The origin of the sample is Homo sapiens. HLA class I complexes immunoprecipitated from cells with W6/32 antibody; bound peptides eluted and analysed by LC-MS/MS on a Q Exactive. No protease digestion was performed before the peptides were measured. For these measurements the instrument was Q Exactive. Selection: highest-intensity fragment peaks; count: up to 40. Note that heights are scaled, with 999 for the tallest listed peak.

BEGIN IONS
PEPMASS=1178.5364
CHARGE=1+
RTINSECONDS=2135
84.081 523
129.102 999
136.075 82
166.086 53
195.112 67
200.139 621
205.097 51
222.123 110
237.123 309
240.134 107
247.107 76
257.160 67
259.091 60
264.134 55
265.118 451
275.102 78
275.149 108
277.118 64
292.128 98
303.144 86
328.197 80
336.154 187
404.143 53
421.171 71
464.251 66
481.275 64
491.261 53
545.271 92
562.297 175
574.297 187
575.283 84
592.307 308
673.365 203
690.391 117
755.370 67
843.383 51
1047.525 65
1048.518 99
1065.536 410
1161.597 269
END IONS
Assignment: TYAKQYEEF
How sure: 0.99
Modifications: none | Monoisotopic mass: 1177.5292 Da | Precursor error: -0.0 ppm | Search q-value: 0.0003 | Source protein: DNA replication licensing factor MCM3 (MCM3, P25205) | Observed mass: 1177.529 Da
Fragment matches: 84.081: imm. K-NH3, 136.075: imm. Y, 166.086: y1, 237.123: a2, 265.118: b2, 277.118: y2-H2O, 328.197: internal AKQ, 336.154: b3, 421.171: internal QYE, 464.251: b4, 491.261: internal YAKQ, 574.297: b5-H2O, 575.283: b5-NH3, 592.307: b5, 755.370: b6, 843.383: y6